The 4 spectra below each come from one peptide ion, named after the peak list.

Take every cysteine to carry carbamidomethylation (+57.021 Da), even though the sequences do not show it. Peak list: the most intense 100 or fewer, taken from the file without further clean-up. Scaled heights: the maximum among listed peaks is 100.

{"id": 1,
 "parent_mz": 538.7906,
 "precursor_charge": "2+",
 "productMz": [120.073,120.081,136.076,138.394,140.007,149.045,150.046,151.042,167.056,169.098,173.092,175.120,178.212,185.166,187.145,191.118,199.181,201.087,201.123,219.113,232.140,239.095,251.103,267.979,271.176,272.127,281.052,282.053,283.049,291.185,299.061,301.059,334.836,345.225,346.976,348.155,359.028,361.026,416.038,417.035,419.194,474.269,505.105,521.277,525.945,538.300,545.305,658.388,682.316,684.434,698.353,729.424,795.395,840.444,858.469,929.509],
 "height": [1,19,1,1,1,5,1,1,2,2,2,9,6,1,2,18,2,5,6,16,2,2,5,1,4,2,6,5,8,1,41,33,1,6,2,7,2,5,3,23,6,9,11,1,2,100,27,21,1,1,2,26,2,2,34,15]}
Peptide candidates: {"FAEALAELGR": 0.99}
PTMs: none
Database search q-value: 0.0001
Protein's organism: Trichoplusia ni
Precursor neutral mass: 1075.567 Da
Order not shown by the fragments: none
Annotation:
F immonium	120.08
int. AE-CO	173.09
y(1)	175.12
a(2)	191.12
int. AE	201.09
b(2)	219.11
y(2)	232.14
int. AEA	272.13
y(3)	345.23
b(3)	348.16
b(4)	419.19
y(4)	474.27
y(5)	545.31
y(6)	658.39
y(7)	729.42
y(8)	858.47
y(9)	929.51

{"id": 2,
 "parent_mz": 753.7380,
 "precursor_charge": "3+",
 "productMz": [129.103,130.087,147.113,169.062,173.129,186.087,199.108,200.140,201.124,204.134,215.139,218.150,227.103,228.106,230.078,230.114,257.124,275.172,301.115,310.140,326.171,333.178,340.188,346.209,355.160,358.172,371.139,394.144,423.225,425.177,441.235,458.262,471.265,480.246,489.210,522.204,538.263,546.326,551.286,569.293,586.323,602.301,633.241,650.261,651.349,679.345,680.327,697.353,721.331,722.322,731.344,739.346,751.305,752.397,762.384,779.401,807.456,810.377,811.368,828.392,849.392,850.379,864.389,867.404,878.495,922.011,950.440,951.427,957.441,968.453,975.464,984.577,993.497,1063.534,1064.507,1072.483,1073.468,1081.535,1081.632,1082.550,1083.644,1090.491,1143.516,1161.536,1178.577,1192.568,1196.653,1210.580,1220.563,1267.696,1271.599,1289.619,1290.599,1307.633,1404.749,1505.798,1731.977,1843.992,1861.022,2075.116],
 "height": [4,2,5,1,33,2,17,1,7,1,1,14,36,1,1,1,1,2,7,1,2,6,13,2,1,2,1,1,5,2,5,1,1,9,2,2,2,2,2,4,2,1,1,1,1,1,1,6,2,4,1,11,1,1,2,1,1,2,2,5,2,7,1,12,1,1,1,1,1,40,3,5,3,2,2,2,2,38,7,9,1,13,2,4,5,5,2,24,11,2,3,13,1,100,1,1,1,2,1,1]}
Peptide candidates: {"ANDVQLLTHADPPDLLSIAAGK": 0.90}
PTMs: none
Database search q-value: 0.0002
Protein's organism: Trichoplusia ni
Precursor neutral mass: 2258.192 Da
Order not shown by the fragments: A1-N2, V4-Q5, P13-L16, S17-I18
Annotation:
y(1)-H2O	129.10
y(1)-NH3	130.09
y(1)	147.11
b(2)-NH3	169.06
b(2)	186.09
y(2)	204.13
y(3)	275.17
b(3)	301.12
y(4)	346.21
y(6)	546.33
y(18)-NH3++	922.01
y(10)	984.58
y(11)	1081.63
b(11)	1178.58
y(12)	1196.65
y(13)	1267.70
y(14)	1404.75
y(15)	1505.80
y(17)	1731.98

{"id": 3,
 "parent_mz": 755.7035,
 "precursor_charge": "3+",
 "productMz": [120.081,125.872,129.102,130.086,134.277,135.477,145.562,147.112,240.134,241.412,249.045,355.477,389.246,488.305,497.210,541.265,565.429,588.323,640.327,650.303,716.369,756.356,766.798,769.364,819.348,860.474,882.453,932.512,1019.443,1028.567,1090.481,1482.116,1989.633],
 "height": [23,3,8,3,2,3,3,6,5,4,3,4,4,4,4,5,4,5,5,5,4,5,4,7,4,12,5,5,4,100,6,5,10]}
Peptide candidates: {"EKADVEM[Oxidation]AEAFPAEDKVELK": 0.90}
PTMs: oxidation on M7
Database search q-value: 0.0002
Protein's organism: Trichoplusia ni
Precursor neutral mass: 2264.089 Da
Order not shown by the fragments: E1-M7, A8-E9, P12-A13, E14-K16, E18-L19
Annotation:
F immonium	120.08
y(1)-H2O	129.10
y(1)-NH3	130.09
y(1)	147.11
b(2)-H2O	240.13
y(3)	389.25
y(4)	488.31
int. PAEDK	541.27
y(10)++	588.32
b(7)	819.35
y(7)	860.47
b(9)	1019.44
y(9)	1028.57
b(10)	1090.48

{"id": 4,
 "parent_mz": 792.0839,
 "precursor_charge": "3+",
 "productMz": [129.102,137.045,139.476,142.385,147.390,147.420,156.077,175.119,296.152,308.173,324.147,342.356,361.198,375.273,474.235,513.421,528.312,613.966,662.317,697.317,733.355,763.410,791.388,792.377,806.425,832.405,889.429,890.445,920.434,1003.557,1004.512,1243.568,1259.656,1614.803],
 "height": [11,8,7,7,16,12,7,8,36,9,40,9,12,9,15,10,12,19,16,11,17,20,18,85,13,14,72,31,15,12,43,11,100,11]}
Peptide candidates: {"GHLLGSPTPPTVGATVGVASTPSDR": 0.90}
PTMs: none
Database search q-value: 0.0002
Protein's organism: Trichoplusia ni
Precursor neutral mass: 2373.230 Da
Order not shown by the fragments: G1-L3, L4-T8, P9-V16, S20-T21, P22-D24
Annotation:
y(1)	175.12
b(3)	308.17
y(4)	474.24
y(6)	662.32
y(7)	733.36
b(8)	763.41
y(17)++	806.43
y(8)	832.41
y(9)	889.43

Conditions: The study covers Spodoptera frugiperda and Trichoplusia ni. Proteolysis: trypsin. The software merged each recognised isotope cluster into one peak at charge 1.